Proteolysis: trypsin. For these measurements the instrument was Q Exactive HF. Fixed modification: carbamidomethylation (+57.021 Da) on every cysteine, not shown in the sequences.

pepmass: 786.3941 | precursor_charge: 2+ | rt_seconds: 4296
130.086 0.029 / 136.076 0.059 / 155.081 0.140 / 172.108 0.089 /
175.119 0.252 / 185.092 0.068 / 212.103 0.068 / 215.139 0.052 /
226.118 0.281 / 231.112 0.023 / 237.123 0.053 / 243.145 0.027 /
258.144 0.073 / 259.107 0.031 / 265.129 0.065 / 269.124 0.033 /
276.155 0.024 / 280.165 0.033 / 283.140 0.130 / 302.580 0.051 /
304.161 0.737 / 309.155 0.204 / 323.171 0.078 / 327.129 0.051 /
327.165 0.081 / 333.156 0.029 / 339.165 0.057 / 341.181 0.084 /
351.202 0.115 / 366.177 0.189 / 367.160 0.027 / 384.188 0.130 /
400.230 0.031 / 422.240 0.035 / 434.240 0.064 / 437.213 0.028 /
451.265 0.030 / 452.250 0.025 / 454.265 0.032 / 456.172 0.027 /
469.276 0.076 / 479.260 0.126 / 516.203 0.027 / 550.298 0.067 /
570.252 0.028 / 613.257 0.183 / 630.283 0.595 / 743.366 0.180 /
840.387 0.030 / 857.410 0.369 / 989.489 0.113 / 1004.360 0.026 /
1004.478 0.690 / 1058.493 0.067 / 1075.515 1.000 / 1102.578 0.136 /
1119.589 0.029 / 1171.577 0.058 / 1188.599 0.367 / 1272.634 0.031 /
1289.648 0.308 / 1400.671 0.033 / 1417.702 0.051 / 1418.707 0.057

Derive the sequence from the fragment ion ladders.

The precursor's neutral mass is 1570.774 Da, given m/z 786.3941 and charge 2+.

Beginning at water plus a proton (19.018), read the y ions from the C-terminus:
y1 175.119: +156.101 = R
y2 304.161: +129.042 = E
y ion 630.283: +326.122 = tentatively Y + Y
y ion 743.366: +113.083 = L/I
y ion 857.410: +114.044 = N
y ion 1004.478: +147.068 = F
y ion 1075.515: +71.037 = A
y ion 1188.599: +113.084 = L/I
y ion 1289.648: +101.049 = T
y ion 1417.702: +128.054 = Q
Step from the last y ion to MH+: 154.08 = a mass that would fit G + P

b series from the N-terminal end, starting value H+ (1.007):
b2 155.081: +154.074 = a mass that would fit G + P
b3 283.140: +128.059 = Q
b4 384.188: +101.048 = T

Together the steps give <154.074>QTLAFNL<326.122>ER, with each open stretch written as its mass. Each L may be isoleucine.

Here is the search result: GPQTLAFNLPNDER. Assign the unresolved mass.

- GP: calculated 154.074, observed 154.074
- PND: calculated 326.123, observed 326.122
The whole peptide comes to 1570.774 Da, against 1570.774 measured.

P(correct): 0.99
Peak identities:
m/z 155.081: b2
m/z 175.119: y1
m/z 212.103: internal-PN
m/z 215.139: internal-TL
m/z 226.118: internal-PQ
m/z 265.129: b3-H2O
m/z 283.140: b3
m/z 304.161: y2
m/z 309.155: internal-PQT-H2O
m/z 327.129: internal-PND
m/z 327.165: internal-PQT
m/z 333.156: internal-AFN
m/z 366.177: b4-H2O
m/z 367.160: b4-NH3
m/z 384.188: b4
m/z 456.172: internal-PNDE
m/z 479.260: b5-H2O
m/z 516.203: y4-NH3
m/z 550.298: b6-H2O
m/z 613.257: y5-NH3
m/z 630.283: y5
m/z 743.366: y6
m/z 840.387: y7-NH3
m/z 857.410: y7
m/z 1004.478: y8
m/z 1058.493: y9-NH3
m/z 1075.515: y9
m/z 1171.577: y10-NH3
m/z 1188.599: y10
m/z 1289.648: y11
m/z 1400.671: y12-NH3
m/z 1417.702: y12
m/z 1418.707: y12 13C